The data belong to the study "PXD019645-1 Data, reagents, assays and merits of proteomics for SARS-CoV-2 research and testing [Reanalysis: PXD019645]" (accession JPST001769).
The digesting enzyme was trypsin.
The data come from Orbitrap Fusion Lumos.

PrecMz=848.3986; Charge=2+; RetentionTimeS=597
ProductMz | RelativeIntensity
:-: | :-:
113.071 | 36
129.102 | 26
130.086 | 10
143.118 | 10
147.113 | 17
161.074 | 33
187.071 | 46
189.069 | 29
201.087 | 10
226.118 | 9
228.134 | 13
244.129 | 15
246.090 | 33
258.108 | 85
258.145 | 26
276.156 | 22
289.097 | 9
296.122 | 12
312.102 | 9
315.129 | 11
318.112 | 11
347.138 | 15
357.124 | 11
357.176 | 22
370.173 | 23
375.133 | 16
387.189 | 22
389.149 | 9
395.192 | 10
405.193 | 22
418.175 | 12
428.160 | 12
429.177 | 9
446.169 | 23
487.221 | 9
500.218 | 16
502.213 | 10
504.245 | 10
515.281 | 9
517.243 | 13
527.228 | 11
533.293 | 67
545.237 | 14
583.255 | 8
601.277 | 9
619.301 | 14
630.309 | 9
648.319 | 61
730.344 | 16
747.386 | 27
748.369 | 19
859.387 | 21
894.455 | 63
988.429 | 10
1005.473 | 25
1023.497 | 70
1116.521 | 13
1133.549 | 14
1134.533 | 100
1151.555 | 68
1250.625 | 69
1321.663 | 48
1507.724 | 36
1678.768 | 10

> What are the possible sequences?
GMGEAVQEFVDKEEK
Est. probability: 0.99

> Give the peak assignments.
129.102 y1-H2O; 130.086 y1-NH3; 147.113 y1; 161.074 a2; 187.071 int(GE); 189.069 b2; 201.087 int(EA); 228.134 int(VQ); 244.129 int(DK); 246.090 b3; 258.108 int(QE); 258.145 y2-H2O; 276.156 y2; 318.112 int(MGE); 347.138 a4; 357.124 b4-H2O; 357.176 int(VQE); 375.133 b4; 387.189 y3-H2O; 389.149 int(MGEA); 405.193 y3; 418.175 a5; 428.160 b5-H2O; 446.169 b5; 502.213 int(DKEE); 504.245 int(VQEF); 515.281 y4-H2O; 517.243 a6; 527.228 b6-H2O; 533.293 y4; 545.237 b6; 630.309 y5-H2O; 648.319 y5; 747.386 y6; 894.455 y7; 1023.497 y8; 1133.549 y9-H2O; 1134.533 y9-NH3; 1151.555 y9; 1250.625 y10; 1321.663 y11; 1507.724 y13

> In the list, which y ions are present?
y1, y2, y3, y4, y5, y6, y7, y8, y9, y10, y11 and y13.

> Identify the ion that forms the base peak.
The ion y9-NH3 accounts for m/z 1134.533: the last 9 residues (QEFVDKEEK), charge 1+ after loss of ammonia.

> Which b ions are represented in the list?
b2, b3, b4, b5 and b6.